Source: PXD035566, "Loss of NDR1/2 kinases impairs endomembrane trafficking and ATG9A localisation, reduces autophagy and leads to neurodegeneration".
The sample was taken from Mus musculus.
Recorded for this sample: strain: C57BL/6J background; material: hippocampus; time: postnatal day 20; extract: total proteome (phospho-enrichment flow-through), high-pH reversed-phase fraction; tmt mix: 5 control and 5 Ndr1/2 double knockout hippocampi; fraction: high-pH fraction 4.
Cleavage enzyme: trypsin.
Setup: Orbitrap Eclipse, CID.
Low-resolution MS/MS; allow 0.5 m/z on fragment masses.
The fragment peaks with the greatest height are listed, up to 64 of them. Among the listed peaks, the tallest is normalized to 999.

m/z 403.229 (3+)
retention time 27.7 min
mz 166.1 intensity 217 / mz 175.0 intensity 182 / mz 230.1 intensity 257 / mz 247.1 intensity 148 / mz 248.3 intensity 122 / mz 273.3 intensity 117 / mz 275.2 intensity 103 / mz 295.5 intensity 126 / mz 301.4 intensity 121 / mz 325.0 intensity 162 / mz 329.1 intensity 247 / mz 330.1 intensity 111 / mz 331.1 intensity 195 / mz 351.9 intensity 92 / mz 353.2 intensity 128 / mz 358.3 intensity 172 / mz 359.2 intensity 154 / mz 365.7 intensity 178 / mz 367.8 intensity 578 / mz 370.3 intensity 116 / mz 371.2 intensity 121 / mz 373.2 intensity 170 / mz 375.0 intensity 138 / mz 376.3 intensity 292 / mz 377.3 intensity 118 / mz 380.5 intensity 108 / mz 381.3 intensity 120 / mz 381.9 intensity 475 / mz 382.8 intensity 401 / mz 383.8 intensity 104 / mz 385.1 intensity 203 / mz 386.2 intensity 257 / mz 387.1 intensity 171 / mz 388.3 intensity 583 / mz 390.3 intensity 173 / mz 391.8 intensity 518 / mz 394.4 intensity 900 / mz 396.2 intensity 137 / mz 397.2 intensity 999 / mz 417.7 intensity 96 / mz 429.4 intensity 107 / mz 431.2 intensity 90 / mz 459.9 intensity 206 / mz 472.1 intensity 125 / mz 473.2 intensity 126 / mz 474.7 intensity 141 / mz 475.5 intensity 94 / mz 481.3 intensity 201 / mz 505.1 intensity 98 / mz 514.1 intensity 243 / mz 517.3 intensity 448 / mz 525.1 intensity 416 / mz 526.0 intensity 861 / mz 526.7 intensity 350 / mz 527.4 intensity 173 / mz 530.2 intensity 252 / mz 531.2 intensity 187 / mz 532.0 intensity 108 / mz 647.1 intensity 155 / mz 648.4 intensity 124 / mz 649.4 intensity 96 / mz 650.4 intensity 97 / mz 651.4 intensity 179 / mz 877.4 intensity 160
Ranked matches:
1) (+229.16)-AQTFAERR, probability 80%
2) (+229.16)-C(+57.02)MRSIRR, probability 15%
Measured neutral mass: 1206.665 Da
Annotated peaks for the first candidate:
- 175.0: y1
- 331.1: y2
- 390.3: y6²⁺
- 397.2: precursor-H2O³⁺
- 517.3: b7²⁺
- 530.2: b3
- 877.4: b6